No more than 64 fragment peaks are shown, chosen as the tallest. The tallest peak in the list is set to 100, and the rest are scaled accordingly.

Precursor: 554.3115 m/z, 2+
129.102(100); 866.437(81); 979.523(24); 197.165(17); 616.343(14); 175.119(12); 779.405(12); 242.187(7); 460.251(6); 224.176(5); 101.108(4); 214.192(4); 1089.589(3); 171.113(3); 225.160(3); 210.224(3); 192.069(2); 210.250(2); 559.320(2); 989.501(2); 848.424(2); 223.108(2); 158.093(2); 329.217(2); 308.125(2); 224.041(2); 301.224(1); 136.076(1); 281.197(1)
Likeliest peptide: KISYGVGVER
Probability correct: 0.99
Molecular formula: C49H82N14O15; Precursor error: +0.0 ppm; Intensity explained: 57%; Bonds covered: 7 of 9; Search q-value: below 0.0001; Protein's organism: Bacillus subtilis; Precursor neutral mass: 1106.608 Da; Residues whose order the peaks leave open: G7-E9
Fragment matches:
129.102(100) <n/a>; 866.437(81) <y8>; 979.523(24) <y9>; 197.165(17) <n/a>; 616.343(14) <y6>; 175.119(12) <y1>; 779.405(12) <y7>; 242.187(7) <b2>; 460.251(6) <y4>; 224.176(5) <b2-H2O>; 101.108(4) <a1>; 214.192(4) <a2>; 1089.589(3) <n/a>; 171.113(3) <n/a>; 225.160(3) <b2-NH3>; 210.224(3) <n/a>; 192.069(2) <n/a>; 210.250(2) <n/a>; 559.320(2) <y5>; 989.501(2) <n/a>; 848.424(2) <y8-H2O>; 223.108(2) <n/a>; 158.093(2) <y1-NH3>; 329.217(2) <b3>; 308.125(2) <internal SYG>; 224.041(2) <n/a>; 301.224(1) <a3>; 136.076(1) <immonium Y>; 281.197(1) <n/a>

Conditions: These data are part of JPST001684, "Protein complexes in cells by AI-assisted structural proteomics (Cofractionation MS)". Sampled organism(s): Bacillus subtilis subsp. subtilis str. 168. Sample details: strain: 168. Enzyme used for proteolysis: trypsin. The instrument used was Q Exactive.